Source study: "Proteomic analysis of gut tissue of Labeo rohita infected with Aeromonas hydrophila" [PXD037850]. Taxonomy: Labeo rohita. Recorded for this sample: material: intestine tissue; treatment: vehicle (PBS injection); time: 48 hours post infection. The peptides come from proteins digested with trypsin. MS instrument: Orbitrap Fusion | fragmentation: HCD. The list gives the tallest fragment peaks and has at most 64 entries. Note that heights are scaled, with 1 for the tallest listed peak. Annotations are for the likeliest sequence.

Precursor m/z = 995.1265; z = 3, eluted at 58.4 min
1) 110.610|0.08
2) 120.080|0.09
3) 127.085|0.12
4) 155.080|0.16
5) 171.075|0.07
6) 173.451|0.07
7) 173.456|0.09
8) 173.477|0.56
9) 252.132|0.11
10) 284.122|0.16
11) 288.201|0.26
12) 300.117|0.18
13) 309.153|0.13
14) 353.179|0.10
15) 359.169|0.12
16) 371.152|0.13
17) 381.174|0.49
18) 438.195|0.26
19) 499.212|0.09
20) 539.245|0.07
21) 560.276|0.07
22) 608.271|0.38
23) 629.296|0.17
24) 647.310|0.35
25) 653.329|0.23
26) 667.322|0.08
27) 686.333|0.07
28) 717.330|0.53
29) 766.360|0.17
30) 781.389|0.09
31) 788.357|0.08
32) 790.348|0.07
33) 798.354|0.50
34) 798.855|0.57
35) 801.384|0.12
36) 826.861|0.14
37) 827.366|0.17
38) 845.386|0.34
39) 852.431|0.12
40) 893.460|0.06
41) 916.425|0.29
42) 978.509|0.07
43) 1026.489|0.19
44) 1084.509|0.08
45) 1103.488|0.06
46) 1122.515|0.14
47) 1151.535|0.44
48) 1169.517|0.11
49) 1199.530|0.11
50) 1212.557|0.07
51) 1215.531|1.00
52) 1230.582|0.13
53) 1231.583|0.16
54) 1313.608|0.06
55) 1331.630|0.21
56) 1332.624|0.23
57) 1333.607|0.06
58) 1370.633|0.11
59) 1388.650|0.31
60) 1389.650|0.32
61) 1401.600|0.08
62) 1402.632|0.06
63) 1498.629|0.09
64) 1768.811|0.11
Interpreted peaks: [(717.330, "y(7)"), (359.169, "y(7)^2"), (845.386, "y(9) +GA"), (916.425, "y(10) +A"), (1215.531, "y(13) +P(ox)GE"), (608.271, "y(13)^2"), (1401.600, "y(15) +GE"), (798.354, "y(17)^2 +PP"), (826.861, "y(18)^2 +G"), (155.080, "b(2) +GP"), (252.132, "b(3) +P"), (309.153, "b(4) +G"), (560.276, "b(7) +PPG"), (647.310, "b(8) +S"), (801.384, "b(10) +PG"), (1026.489, "b(12) +PQ"), (1230.582, "b(14) +GF"), (1331.630, "b(15) +T"), (1388.650, "b(16) +G"), (1768.811, "b(20)"), (653.329, "y(7)-CH4SO"), (781.389, "y(9)-CH4SO"), (852.431, "y(10)-CH4SO"), (1151.535, "y(13)-CH4SO"), (766.360, "y(17)-CH4SO^2"), (629.296, "b(8)-H2O"), (1313.608, "b(15)-H2O"), (1370.633, "b(16)-H2O"), (127.085, "a(2)"), (171.075, "internal P(ox)G"), (284.122, "internal PGE"), (300.117, "internal GEP(ox)"), (353.179, "internal TGPP"), (371.152, "internal P(ox)GEA"), (381.174, "internal PPGE"), (499.212, "internal P(ox)GEAGA"), (120.080, "immonium F"), (798.855, "y(17)^2 iso1"), (827.366, "y(18)^2 iso1"), (1231.583, "b(14) iso1"), (1332.624, "b(15) iso1"), (1389.650, "b(16) iso1")]
Rank 1: GPPGPPGSPGPQGFTGPPGEP(ox)GEAGAP(ox)GAM(ox)GPR (55%) / GPPGPPGSPGPQGFTGPPGEP(ox)GEAGAP(ox)GAMGP(ox)R (10%)
These differ only in where the modification sits.
Neutral mass: 2982.358 Da